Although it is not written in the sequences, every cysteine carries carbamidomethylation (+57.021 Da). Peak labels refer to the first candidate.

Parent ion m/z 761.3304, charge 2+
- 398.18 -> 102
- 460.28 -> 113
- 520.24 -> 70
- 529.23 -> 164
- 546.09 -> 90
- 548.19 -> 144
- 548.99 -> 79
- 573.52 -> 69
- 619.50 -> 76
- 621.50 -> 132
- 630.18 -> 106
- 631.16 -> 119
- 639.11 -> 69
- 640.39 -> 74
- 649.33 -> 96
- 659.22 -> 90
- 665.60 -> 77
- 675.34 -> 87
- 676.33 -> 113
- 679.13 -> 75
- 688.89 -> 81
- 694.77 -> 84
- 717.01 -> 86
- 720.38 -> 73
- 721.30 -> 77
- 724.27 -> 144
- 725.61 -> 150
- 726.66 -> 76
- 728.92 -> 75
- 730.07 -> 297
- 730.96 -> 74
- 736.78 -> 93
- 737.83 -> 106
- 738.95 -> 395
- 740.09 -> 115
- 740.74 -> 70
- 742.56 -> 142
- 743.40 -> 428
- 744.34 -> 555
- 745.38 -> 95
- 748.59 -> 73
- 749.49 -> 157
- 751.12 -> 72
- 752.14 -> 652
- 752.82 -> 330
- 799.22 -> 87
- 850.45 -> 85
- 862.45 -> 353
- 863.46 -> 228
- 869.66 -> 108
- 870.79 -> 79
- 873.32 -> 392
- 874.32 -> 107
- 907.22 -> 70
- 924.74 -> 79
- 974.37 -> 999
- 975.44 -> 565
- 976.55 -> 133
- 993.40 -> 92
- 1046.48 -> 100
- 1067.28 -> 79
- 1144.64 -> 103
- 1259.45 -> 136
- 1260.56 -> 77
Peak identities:
398.18 y3
520.24 a5
529.23 y4
548.19 b5
630.18 y11^2+
631.16 b6-H2O
649.33 b6
744.34 y6
745.38 y6 isotope
752.14 precursor-H2O^2+
873.32 y7
874.32 y7 isotope
974.37 y8
975.44 y8 isotope
993.40 b9
1144.64 y10
1259.45 y11
1260.56 y11 isotope
Ranking:
1. FDDGLTESQMLEH (confident, 99%)
Modified residues: none | Calculated mass: 1520.6453 Da | Cleavages seen: 7 of 12 | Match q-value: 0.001 | Neutral mass: 1520.646 Da | Cleavage: one end was not made by the enzyme

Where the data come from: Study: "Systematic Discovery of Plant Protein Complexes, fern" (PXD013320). The material is from Ceratopteris richardii. Sample details: run type: fraction series; material: frond extract; extract: native extract, size exclusion chromatography. The peptides come from proteins digested with trypsin. Analysis was carried out on Orbitrap Fusion. Fragment tolerance: 0.5 m/z.